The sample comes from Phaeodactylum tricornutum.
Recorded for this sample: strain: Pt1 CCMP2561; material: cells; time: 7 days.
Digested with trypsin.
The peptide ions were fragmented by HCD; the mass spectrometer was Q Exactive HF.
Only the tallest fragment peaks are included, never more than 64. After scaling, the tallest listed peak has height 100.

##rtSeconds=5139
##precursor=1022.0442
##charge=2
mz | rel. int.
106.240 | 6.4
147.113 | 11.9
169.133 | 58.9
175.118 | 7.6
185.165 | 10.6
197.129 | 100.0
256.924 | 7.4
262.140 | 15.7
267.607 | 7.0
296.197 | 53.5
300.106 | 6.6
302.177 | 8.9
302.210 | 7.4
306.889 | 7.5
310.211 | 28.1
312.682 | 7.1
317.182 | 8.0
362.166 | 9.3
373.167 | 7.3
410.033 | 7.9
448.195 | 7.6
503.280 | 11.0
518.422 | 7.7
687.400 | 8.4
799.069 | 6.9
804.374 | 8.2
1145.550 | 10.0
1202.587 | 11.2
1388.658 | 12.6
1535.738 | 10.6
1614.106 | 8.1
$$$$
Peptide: VLPVVFDAGTNNEALLQDK
Estimated confidence: probable
Modified residues: none | Formula: C91H147N23O30 | Precursor mass error: +2.7 ppm | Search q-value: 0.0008 | Protein match: Malic enzyme (ME1, B7FRZ7) | Location: 261-279 | Order not shown by the fragments: V1-P3, D7-A8, G9-E13, A14-L15, L16-Q17
Peak labels:
ion	m/z
y1	147.113
a2	185.165
y2	262.140
internal-PVV	296.197
b3	310.211
y3-NH3	373.167
y4	503.280
y6	687.400
y11	1202.587
y13	1388.658
y14	1535.738